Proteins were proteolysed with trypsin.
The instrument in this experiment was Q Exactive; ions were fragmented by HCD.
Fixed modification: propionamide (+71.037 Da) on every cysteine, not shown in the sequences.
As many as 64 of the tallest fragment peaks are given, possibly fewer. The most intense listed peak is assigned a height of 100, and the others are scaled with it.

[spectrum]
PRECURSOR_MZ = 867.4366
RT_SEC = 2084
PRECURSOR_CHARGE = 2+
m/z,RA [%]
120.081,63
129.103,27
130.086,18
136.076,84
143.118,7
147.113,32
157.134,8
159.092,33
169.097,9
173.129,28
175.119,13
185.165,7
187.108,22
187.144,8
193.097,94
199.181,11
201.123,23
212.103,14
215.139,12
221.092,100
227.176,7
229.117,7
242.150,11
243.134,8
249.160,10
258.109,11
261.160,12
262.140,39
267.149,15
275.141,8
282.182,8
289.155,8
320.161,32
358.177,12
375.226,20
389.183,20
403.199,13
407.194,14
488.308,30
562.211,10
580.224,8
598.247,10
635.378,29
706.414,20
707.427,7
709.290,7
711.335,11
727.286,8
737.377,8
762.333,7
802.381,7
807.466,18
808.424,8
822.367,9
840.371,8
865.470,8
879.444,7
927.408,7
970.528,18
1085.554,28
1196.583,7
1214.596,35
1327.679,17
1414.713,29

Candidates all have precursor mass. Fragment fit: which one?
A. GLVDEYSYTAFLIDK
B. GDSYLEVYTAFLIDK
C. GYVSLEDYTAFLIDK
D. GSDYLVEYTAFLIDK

C, sequence GYVSLEDYTAFLIDK. Matched b and y ion counts: 9 for A, 9 for B, 16 for C and 9 for D.

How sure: confident, 99%
What each peak is: 120.08 imm F, 129.10 y1-H2O, 130.09 y1-NH3, 136.08 imm Y, 147.11 y1, 169.10 int. VS-H2O, 173.13 int. SL-CO, 187.11 int. VS, 193.10 a2, 199.18 int. LI-CO, 201.12 int. SL, 215.14 int. LE-CO, 221.09 b2, 227.18 int. LI, 229.12 int. ID, 243.13 int. LE, 261.16 int. FL, 262.14 y2, 320.16 b3, 375.23 y3, 389.18 b4-H2O, 407.19 b4, 488.31 y4, 635.38 y5, 706.41 y6, 807.47 y7, 927.41 b8, 970.53 y8, 1085.55 y9, 1196.58 y10-H2O, 1214.60 y10, 1327.68 y11, 1414.71 y12